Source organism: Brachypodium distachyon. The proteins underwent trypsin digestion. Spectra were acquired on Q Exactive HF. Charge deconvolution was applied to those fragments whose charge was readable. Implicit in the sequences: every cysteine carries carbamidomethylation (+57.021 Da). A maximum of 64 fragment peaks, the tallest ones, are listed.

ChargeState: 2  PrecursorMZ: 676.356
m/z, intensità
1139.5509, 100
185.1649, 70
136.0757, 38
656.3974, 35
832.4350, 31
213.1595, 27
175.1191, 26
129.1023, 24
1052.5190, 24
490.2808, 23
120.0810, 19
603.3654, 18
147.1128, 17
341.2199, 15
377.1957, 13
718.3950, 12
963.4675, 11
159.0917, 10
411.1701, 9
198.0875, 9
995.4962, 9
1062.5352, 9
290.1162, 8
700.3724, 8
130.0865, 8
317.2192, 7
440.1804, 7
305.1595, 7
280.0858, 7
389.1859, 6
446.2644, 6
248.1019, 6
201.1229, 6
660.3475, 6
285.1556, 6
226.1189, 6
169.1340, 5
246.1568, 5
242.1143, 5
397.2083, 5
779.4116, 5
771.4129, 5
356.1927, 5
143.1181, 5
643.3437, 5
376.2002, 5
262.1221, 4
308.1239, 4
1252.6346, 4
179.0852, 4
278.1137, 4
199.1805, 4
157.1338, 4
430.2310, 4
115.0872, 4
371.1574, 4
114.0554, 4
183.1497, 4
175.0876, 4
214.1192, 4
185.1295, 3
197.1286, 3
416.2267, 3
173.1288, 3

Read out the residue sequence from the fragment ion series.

With m/z 676.356 and charge 2+, the precursor has a neutral mass of 1350.697 Da.

Series: y; read from: C-terminus; start: water plus a proton (19.018):
y1 175.1191: +156.1013 = R
y2 246.1568: +71.0377 = A
y3 377.1957: +131.0389 = M
y4 490.2808: +113.0851 = L/I
y5 603.3654: +113.0846 = L/I
y6 718.3950: +115.0296 = D
y7 832.4350: +114.0400 = N
y8 995.4962: +163.0612 = Y
y9 1052.5190: +57.0228 = G
y10 1139.5509: +87.0319 = S
y11 1252.6346: +113.0837 = L/I
Whole peptide (MH+) minus the last y ion: 99.07 = V

The peptide that matches is VLSGYNDIIMAR, with a calculated mass of 1350.697 Da. The masses do not tell L from I, so that choice is not read from the ladders.

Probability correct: 99%
Assignments: 175.1191: y1; 246.1568: y2; 377.1957: y3; 490.2808: y4; 603.3654: y5; 718.3950: y6; 832.4350: y7; 995.4962: y8; 1052.5190: y9; 1139.5509: y10; 1252.6346: y11; 213.1595: b2; 185.1649: a2; 173.1288: internal-LS-CO; 201.1229: internal-LS; 278.1137: internal-YN; 290.1162: internal-SGY-H2O; 308.1239: internal-SGY; 136.0757: imm Y